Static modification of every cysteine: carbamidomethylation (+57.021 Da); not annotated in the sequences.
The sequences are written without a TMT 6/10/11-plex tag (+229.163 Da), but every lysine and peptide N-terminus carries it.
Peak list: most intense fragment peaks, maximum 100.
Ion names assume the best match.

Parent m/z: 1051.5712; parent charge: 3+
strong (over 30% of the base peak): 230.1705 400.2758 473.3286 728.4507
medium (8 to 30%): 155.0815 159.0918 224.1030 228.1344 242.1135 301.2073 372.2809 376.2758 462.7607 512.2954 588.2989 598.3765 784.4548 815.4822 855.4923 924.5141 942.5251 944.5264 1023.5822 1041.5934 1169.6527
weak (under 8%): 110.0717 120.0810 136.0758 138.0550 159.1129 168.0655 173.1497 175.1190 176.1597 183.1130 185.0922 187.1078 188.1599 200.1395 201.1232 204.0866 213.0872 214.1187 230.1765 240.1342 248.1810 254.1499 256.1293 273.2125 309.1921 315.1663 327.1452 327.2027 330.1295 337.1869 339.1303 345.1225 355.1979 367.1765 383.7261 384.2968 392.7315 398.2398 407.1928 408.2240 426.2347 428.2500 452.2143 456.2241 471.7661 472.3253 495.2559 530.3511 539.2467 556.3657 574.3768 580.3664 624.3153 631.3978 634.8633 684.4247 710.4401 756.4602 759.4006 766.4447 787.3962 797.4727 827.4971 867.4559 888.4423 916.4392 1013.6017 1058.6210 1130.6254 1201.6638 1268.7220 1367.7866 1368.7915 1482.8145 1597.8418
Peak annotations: 473.3286 -> y2, 728.4507 -> y5, 400.2758 -> b2, 230.1705 -> tag ion, 924.5141 -> b7-H2O, 942.5251 -> b7, 301.2073 -> b1, 598.3765 -> b4, 855.4923 -> b6, 224.1030 -> internal PGS-H2O, 815.4822 -> y6, 376.2758 -> y1, 1169.6527 -> b9, 784.4548 -> b5, 159.0918 -> W immonium, 944.5264 -> y7, 242.1135 -> internal PGS, 155.0815 -> internal PG, 1041.5934 -> b8, 228.1344 -> internal VQ, 372.2809 -> a2, 1023.5822 -> b8-H2O, 631.3978 -> y4, 327.2027 -> internal VQV, 187.1078 -> internal SV, 710.4401 -> y5-H2O, 574.3768 -> y3, 1130.6254 -> y9, 1268.7220 -> b10, 756.4602 -> a5, 1597.8418 -> b13, 315.1663 -> internal SVQ, 159.1129 -> internal SV-CO, 273.2125 -> a1, 355.1979 -> internal PGSL, 580.3664 -> b4-H2O, 200.1395 -> internal VQ-CO, 1201.6638 -> y10, 256.1293 -> internal PGT, 426.2347 -> internal PGSLA, 183.1130 -> internal SL-H2O, 797.4727 -> y6-H2O, 1013.6017 -> a8, 556.3657 -> y3-H2O, 213.0872 -> internal DP, 1368.7915 -> b11 13C, 201.1232 -> internal SL, 330.1295 -> internal VDD, 1367.7866 -> b11, 1482.8145 -> b12, 185.0922 -> internal SP, 827.4971 -> a6, 456.2241 -> internal PTWA, 766.4447 -> b5-H2O
Possible identities:
#1 AVPTWASVQVVDDPGSLASVESPGTPK [firm]
Molecular formula: C135[13C]8H228N32[15N]2O45
Calculated monoisotopic mass: 3151.6807 Da
Mass error: +3.5 ppm
Share of listed intensity explained: 78%
Bonds covered: 21 of 26
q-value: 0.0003
Organism: Homo sapiens
Order taken from the database: P3-T4, P14-L17, S19-V20

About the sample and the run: The sample is from Homo sapiens. Sample conditions: run type: fraction series; material: cells; fraction: 5. Protein digestion was performed with trypsin. Which instrument and fragmentation? Q Exactive HF and HCD.